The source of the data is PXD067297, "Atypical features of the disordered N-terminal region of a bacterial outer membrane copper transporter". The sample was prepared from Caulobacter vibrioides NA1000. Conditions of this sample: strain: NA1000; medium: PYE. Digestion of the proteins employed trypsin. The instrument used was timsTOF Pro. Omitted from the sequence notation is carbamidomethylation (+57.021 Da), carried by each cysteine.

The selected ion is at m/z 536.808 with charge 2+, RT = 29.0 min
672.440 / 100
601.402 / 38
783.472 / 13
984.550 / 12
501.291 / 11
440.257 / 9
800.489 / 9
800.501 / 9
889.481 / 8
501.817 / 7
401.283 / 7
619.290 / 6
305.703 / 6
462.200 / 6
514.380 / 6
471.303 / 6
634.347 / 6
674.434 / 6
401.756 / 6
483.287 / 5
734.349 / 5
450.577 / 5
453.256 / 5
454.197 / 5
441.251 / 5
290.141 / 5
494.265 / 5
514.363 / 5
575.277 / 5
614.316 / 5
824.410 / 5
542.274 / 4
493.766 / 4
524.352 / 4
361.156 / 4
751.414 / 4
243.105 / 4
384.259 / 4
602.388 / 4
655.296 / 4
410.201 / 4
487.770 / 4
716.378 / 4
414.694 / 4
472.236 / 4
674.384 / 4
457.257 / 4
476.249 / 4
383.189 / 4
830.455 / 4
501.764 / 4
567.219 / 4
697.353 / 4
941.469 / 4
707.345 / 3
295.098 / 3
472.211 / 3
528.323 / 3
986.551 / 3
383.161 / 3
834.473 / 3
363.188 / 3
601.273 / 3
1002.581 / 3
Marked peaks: 383.161 (b4-H2O), 384.259 (y3-NH3), 401.283 (y3), 454.197 (b5-H2O), 472.211 (b5), 501.291 (y9²⁺), 514.363 (y4), 601.402 (y5), 655.296 (b7-NH3), 672.440 (y6), 783.472 (y7-NH3), 800.501 (y7), 984.550 (y9-NH3)
Best hit: ASNQASLLLR
Confidence in the match: very strong, 99%
PTMs: none; Monoisotopic mass: 1071.6037 Da; Termini: one end was not made by the enzyme